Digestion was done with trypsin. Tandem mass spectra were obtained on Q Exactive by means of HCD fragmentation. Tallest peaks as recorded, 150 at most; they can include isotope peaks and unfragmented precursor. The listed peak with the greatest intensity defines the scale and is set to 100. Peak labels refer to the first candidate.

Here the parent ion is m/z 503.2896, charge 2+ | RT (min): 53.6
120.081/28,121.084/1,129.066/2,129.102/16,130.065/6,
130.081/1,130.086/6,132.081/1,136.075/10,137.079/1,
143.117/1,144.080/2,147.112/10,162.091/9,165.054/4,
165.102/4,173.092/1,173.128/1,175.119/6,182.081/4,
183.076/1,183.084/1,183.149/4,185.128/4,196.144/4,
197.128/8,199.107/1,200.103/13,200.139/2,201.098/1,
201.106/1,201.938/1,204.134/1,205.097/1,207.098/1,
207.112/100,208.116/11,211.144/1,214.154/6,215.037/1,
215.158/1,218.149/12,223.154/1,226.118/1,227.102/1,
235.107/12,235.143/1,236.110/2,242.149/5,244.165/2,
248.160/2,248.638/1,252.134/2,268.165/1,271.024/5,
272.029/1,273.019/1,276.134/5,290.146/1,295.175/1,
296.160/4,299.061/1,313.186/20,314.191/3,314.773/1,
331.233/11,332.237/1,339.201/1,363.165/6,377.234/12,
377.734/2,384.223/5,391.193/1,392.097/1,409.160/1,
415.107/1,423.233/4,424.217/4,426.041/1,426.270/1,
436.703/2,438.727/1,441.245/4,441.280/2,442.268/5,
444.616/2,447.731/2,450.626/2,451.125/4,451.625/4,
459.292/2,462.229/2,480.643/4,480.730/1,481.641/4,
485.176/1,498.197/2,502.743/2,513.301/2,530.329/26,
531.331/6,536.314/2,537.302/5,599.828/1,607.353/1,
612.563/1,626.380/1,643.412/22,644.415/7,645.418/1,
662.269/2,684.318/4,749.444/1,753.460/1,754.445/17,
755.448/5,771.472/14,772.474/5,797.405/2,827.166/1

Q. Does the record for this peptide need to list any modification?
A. No.

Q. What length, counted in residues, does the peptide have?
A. Residues: 9.

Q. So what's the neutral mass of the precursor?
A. Computed: 1004.565 Da. Method: (m/z − 1.00728) × 2.

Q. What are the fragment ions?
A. 207.112 -> a2, 120.081 -> imm F, 530.329 -> y5, 643.412 -> y6, 313.186 -> internal QIA, 754.445 -> y7-NH3, 129.102 -> y1-H2O, 771.472 -> y7, 200.103 -> internal AQ, 235.107 -> b2, 218.149 -> y2, 331.233 -> y3, 208.116 -> a2 iso1, 147.112 -> y1, 644.415 -> y6 iso1, 531.331 -> y5 iso1, 214.154 -> internal QI-CO, 130.086 -> y1-NH3, 363.165 -> b3, 755.448 -> y7-NH3 iso1, 772.474 -> y7 iso1, 242.149 -> internal QI, 442.268 -> y4-NH3, 276.134 -> internal FQ, 384.223 -> internal AQLA, 185.128 -> internal IA, 441.245 -> internal QIAQ, 314.191 -> internal QIA iso1, 441.280 -> y4-H2O, 200.139 -> y2-H2O, 513.301 -> y5-NH3, 459.292 -> y4, 236.110 -> b2 iso1, 121.084 -> imm F iso1, 426.270 -> internal IAQL, 626.380 -> y6-NH3, 645.418 -> y6 iso2, 201.106 -> internal AQ iso1, 332.237 -> y3 iso1, 215.158 -> internal QI-CO iso1

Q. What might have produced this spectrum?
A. SFQIAQLAK
Conf.: 99%

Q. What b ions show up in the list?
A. b2 and b3.